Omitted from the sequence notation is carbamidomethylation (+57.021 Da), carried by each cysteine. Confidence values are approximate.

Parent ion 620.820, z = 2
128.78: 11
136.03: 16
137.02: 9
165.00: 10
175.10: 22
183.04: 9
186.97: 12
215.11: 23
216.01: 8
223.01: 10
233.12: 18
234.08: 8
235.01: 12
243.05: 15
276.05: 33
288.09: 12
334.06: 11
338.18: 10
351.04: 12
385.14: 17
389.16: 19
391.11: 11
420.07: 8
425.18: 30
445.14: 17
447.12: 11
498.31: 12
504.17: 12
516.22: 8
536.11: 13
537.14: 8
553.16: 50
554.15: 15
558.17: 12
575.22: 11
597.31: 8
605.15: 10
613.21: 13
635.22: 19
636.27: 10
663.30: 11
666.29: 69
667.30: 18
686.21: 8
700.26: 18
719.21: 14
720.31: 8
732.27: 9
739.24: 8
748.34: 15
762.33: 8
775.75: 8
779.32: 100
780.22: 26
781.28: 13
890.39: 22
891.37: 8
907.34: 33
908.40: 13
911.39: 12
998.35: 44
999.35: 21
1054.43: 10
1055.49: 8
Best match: ADFQLLQSYR
Confidence in the match: 0.99
Theoretical neutral mass: 1239.6248 Da
Matched intensity: 48%
Protein's organism: Trichodesmium erythraeum
Marked peaks:
128.78: 11 unassigned
136.03: 16 Y immonium
137.02: 9 unassigned
165.00: 10 unassigned
175.10: 22 y1
183.04: 9 unassigned
186.97: 12 b2
215.11: 23 unassigned
216.01: 8 unassigned
223.01: 10 unassigned
233.12: 18 unassigned
234.08: 8 unassigned
235.01: 12 unassigned
243.05: 15 unassigned
276.05: 33 unassigned
288.09: 12 unassigned
334.06: 11 b3
338.18: 10 y2
351.04: 12 unassigned
385.14: 17 unassigned
389.16: 19 unassigned
391.11: 11 unassigned
420.07: 8 unassigned
425.18: 30 y3
445.14: 17 b4-NH3
447.12: 11 unassigned
498.31: 12 unassigned
504.17: 12 unassigned
516.22: 8 unassigned
536.11: 13 unassigned
537.14: 8 unassigned
553.16: 50 y4
554.15: 15 y4 13C
558.17: 12 b5-NH3
575.22: 11 b5
597.31: 8 unassigned
605.15: 10 unassigned
613.21: 13 unassigned
635.22: 19 unassigned
636.27: 10 unassigned
663.30: 11 unassigned
666.29: 69 y5
667.30: 18 y5 13C
686.21: 8 unassigned
700.26: 18 unassigned
719.21: 14 unassigned
720.31: 8 unassigned
732.27: 9 unassigned
739.24: 8 unassigned
748.34: 15 unassigned
762.33: 8 y6-NH3
775.75: 8 unassigned
779.32: 100 y6
780.22: 26 y6 13C
781.28: 13 unassigned
890.39: 22 y7-NH3
891.37: 8 y7-NH3 13C
907.34: 33 y7
908.40: 13 y7 13C
911.39: 12 unassigned
998.35: 44 unassigned
999.35: 21 unassigned
1054.43: 10 y8
1055.49: 8 y8 13C

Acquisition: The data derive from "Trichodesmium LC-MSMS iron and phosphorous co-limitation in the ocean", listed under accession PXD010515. The specimen is from Trichodesmium erythraeum IMS101. Proteins were subjected to digestion with trypsin. The peptides were measured on Orbitrap Fusion. Fragment m/z values are accurate only to about 0.5.